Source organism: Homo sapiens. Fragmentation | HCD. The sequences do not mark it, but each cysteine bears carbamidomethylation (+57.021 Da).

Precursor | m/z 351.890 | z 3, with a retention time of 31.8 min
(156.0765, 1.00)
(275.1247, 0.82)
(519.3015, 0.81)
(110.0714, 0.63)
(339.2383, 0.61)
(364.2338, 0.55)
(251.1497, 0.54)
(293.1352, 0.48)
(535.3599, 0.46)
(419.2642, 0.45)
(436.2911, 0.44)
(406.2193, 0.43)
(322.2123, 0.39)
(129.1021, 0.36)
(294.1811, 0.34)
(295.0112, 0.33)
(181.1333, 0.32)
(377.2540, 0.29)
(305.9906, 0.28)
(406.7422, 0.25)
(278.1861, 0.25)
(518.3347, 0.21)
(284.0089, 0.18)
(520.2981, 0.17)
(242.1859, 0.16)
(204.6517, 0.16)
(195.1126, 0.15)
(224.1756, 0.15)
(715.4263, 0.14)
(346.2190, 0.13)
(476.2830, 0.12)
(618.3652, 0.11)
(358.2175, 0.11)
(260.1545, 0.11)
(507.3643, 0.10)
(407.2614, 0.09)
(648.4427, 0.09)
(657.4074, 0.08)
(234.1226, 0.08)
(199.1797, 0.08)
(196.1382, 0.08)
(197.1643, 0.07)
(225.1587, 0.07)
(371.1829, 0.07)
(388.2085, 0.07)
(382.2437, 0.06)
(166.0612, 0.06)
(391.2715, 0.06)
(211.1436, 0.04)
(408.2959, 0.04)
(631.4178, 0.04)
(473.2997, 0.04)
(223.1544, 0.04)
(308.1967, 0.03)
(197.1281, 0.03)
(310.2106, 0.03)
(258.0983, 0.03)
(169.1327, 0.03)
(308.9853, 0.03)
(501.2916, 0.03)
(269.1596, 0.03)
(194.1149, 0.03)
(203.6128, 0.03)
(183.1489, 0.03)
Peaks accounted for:
156.0765: y1
293.1352: y2
406.2193: y3
203.6128: y3(2+)
519.3015: y4
260.1545: y4(2+)
618.3652: y5
715.4263: y6
358.2175: y6(2+)
406.7422: y7(2+)
242.1859: b2
339.2383: b3
436.2911: b4
535.3599: b5
648.4427: b6
275.1247: y2-H2O
388.2085: y3-H2O
501.2916: y4-H2O
224.1756: b2-H2O
225.1587: b2-NH3
322.2123: b3-NH3
419.2642: b4-NH3
518.3347: b5-NH3
631.4178: b6-NH3
408.2959: a4
507.3643: a5
169.1327: int(PV-CO)
183.1489: int(LP-CO)
195.1126: int(PP)
197.1281: int(PV)
211.1436: int(LP)
223.1544: int(LH-CO)
251.1497: int(LH)
294.1811: int(PPV)
308.1967: int(LPP)
310.2106: int(PVL)
364.2338: int(LLH)
407.2614: int(LPPV)
657.4074: int(PPVLLH)
110.0714: immonium H
Proposed peptide: KLPPVLLHH (confidence 0.99)
Mods: none
Formula: C51H84N14O10
Matched intensity: 76%
Bonds covered: 7 of 8
Precursor neutral mass: 1052.648 Da
Stretches of unproven order: K1-L2